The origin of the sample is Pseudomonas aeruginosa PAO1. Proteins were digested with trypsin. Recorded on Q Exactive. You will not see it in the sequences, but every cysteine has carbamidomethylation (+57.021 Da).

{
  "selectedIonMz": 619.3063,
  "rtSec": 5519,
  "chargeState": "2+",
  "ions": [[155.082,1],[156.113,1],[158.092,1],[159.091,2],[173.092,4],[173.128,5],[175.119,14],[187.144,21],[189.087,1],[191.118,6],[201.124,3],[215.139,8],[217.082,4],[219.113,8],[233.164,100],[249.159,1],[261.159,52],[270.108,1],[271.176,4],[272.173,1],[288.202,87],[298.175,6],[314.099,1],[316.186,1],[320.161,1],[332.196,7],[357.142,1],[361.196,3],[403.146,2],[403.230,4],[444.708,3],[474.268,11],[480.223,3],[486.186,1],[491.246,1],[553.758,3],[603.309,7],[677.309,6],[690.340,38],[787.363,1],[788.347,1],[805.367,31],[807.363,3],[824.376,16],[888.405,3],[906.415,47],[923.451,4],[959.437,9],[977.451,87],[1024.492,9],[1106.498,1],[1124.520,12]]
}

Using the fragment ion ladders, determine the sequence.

Charge 2+ and m/z 619.3063 put the neutral mass of the precursor at 1236.598 Da.

y ions in order from the C-terminus, measured from water plus a proton (19.018):
y1 175.119: +156.101 = R
y2 288.202: +113.083 = L/I
y3 403.230: +115.028 = D
y4 474.268: +71.038 = A
y5 603.309: +129.041 = E
y6 690.340: +87.031 = S
y7 805.367: +115.027 = D
y8 906.415: +101.048 = T
y9 977.451: +71.036 = A
y10 1124.520: +147.069 = F
From the final y ion to the whole peptide (MH+): 113.09 = L/I

b ions: N-terminus first, starting mass one proton (1.007):
b2 261.159: +260.152 = possibly F + L/I
b3 332.196: +71.037 = A

The matching peptide is LFATDSEADLR; 1236.599 Da is its calculated mass. Caveat: nothing in these steps tells L from I.

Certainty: 99%
Ions assigned:
a2: 233.164
y2: 288.202
y9: 977.451
b2: 261.159
y8: 906.415
y6: 690.340
y7: 805.367
y1: 175.119
y10: 1124.520
y4: 474.268
y9-H2O: 959.437
internal FA: 219.113
b3: 332.196
y5: 603.309
internal FA-CO: 191.118
internal AT: 173.092
y2-NH3: 271.176
internal TD: 217.082
y3: 403.230
y9-H2O²⁺: 480.223
y8-H2O²⁺: 444.708
y10-H2O²⁺: 553.758
y8-H2O: 888.405
internal DSEA: 403.146
y7-NH3: 788.347
internal FAT: 320.161
internal AT-H2O: 155.082
y1-NH3: 158.092
y7-H2O: 787.363
internal TD-CO: 189.087
Probably mixed in: TLTVFGENTEK (2+, m/z 619.82): b2 215.139, b3 316.186, y4 491.246, y6 677.309, y7 824.376, y8 923.451, y9 1024.492